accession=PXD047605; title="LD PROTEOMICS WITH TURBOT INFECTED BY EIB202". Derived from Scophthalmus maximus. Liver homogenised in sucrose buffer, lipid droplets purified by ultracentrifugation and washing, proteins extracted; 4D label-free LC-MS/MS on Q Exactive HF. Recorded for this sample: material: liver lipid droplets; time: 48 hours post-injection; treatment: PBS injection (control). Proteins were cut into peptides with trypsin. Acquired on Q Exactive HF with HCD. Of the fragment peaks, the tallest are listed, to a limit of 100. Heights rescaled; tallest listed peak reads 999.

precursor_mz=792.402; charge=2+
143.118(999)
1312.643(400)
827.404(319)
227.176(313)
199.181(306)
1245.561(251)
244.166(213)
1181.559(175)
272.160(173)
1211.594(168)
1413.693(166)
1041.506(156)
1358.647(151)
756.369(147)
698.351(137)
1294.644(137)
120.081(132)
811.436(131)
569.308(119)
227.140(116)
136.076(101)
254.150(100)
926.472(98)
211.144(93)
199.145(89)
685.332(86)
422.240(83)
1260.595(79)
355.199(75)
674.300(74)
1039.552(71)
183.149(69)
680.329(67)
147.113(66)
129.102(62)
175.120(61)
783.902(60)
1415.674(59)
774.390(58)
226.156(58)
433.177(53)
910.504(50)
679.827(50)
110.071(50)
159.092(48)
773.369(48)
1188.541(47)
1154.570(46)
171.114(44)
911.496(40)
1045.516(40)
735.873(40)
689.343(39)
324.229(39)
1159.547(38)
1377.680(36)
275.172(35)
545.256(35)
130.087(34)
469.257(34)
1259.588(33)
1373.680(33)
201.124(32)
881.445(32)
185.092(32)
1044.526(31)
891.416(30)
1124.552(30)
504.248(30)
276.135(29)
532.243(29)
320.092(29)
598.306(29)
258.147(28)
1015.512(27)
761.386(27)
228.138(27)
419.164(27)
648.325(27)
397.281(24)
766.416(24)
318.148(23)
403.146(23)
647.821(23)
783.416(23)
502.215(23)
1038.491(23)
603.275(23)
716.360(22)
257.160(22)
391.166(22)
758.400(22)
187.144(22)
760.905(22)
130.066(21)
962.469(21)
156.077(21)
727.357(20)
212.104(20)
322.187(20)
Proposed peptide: [Carbamidomethyl]-ITTGDEVIEFFQK 0.85
Mods: carbamidomethylation on the N-terminus
Theoretical neutral mass: 1582.7879 Da
Matched intensity: 46%
Bonds covered: 12 of 12
Precursor neutral mass: 1582.789 Da
Residues the ladder does not order: none
Matched peaks: [(120.081, "imm. F"), (129.102, "y(1)-H2O"), (130.087, "y(1)-NH3"), (143.118, "a(1)"), (147.113, "y(1)"), (171.114, "b(1)"), (244.166, "a(2)"), (254.150, "b(2)-H2O"), (257.160, "y(2)-H2O"), (258.147, "y(2)-NH3"), (272.160, "b(2)"), (275.172, "y(2)"), (276.135, "int. FQ"), (355.199, "b(3)-H2O"), (403.146, "int. TGDE"), (422.240, "y(3)"), (545.256, "b(5)"), (569.308, "y(4)"), (647.821, "y(11)-H2O(2+)"), (648.325, "y(11)-H2O(2+) 13C"), (674.300, "b(6)"), (698.351, "y(5)"), (773.369, "b(7)"), (811.436, "y(6)"), (910.504, "y(7)"), (1039.552, "y(8)"), (1154.570, "y(9)"), (1211.594, "y(10)"), (1294.644, "y(11)-H2O"), (1312.643, "y(11)"), (1413.693, "y(12)")]